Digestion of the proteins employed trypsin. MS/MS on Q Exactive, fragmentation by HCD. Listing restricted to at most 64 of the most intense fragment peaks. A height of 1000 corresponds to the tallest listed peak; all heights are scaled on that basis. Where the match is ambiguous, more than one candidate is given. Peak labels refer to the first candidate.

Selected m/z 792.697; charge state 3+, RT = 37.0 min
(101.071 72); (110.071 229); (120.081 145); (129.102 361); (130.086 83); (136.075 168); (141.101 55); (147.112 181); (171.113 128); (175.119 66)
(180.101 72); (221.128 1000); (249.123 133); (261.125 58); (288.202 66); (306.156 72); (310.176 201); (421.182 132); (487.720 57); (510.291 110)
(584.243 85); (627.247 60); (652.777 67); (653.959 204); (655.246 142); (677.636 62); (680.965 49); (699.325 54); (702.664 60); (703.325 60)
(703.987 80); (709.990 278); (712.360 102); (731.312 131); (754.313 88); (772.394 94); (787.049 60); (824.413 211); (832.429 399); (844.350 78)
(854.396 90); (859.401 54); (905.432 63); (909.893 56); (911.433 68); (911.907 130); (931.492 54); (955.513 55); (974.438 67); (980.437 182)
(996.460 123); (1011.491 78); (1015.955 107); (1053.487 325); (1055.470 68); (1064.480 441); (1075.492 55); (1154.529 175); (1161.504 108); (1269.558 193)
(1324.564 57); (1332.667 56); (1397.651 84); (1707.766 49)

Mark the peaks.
{"147.112": "y1", "310.176": "y2", "510.291": "y4", "824.413": "y7", "996.460": "y9", "1053.487": "y10", "1154.529": "y11", "1269.558": "y12", "1397.651": "y13", "699.325": "y13^2", "854.396": "y15^2", "911.907": "y16^2", "980.437": "y17^2", "1015.955": "y18^2", "677.636": "y18^3", "1064.480": "y19^2", "709.990": "y19^3", "249.123": "b2", "129.102": "y1-18", "130.086": "y1-17", "1055.470": "y19-18^2", "221.128": "a2", "306.156": "internal-PAH", "421.182": "internal-PAHD", "584.243": "internal-PAHDY", "731.312": "internal-PAHDYF", "101.071": "imm Q", "110.071": "imm H", "120.081": "imm F", "136.075": "imm Y"}

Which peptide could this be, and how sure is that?
TFPAHDYFKDTGGDGQESLYK, probability 99%